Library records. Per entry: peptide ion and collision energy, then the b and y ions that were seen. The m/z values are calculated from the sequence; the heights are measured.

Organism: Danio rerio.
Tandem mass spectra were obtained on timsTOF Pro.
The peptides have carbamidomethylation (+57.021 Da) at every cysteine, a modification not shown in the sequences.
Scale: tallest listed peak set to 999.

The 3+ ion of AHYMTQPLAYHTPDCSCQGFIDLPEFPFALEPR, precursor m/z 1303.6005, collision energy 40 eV
209.103 745 b2
272.172 726 y2
372.167 999 b3
401.214 200 y3
514.298 400 y4
585.336 763 y5
604.255 599 b5
732.313 763 b6
1013.487 236 b9
1183.493 545 b20++
1202.620 763 y10
1297.548 654 b22++
1313.609 509 b11
1354.091 363 b23++
1589.244 636 y27++

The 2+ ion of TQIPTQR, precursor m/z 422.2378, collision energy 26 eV
230.114 385 b2
303.178 102 y2
343.198 128 b3
404.225 182 y3
501.278 48 y4
614.362 999 y5
742.421 128 y6

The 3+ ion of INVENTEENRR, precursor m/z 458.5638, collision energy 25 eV
228.134 18 b2
287.656 54 y4++
327.203 26 b3
331.220 22 y2
352.178 62 y5++
402.702 50 y6++
445.263 45 y3
459.723 229 y7++
524.244 288 y8++
570.288 17 b5
573.779 494 y9++
574.306 53 y4
600.286 33 b10++
630.800 999 y10++
671.336 7 b6
703.348 19 y5
804.396 16 y6
918.439 57 y7
1047.481 14 y8

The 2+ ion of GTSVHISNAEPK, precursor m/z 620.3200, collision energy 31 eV
244.166 861 y2
373.208 723 y3
482.236 465 b5
595.320 344 b6
645.320 172 y6
682.352 568 b7
758.404 999 y7
796.395 155 b8
867.432 723 b9
895.463 758 y8
994.532 379 y9
996.474 534 b10

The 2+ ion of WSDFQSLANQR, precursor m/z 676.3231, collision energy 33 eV
303.178 184 y2
389.146 550 b3
417.220 999 y3
488.258 836 y4
536.214 652 b4
601.342 204 y5
664.273 245 b5
688.374 449 y6
816.432 184 y7
1078.528 184 y9
1165.560 184 y10

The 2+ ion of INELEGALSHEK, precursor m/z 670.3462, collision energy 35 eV
228.134 302 b2
276.155 250 y2
357.177 999 b3
413.214 302 y3
470.261 519 b4
500.246 493 y4
599.304 315 b5
613.330 887 y5
684.367 315 y6
727.362 138 b7
741.389 841 y7
840.446 138 b8
870.432 598 y8
983.516 322 y9
1112.558 72 y10
1226.601 256 y11

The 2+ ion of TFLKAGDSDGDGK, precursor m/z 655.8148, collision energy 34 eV
204.134 503 y2
249.123 999 b2
319.161 360 y3
362.207 911 b3
376.183 895 y4
490.302 288 b4
491.210 192 y5
561.340 160 b5
578.242 711 y6
618.361 104 b6
693.269 224 y7
733.388 440 b7
750.290 496 y8
820.420 320 b8
821.327 583 y9
935.447 296 b9
949.422 471 y10
1062.506 88 y11
1107.495 647 b11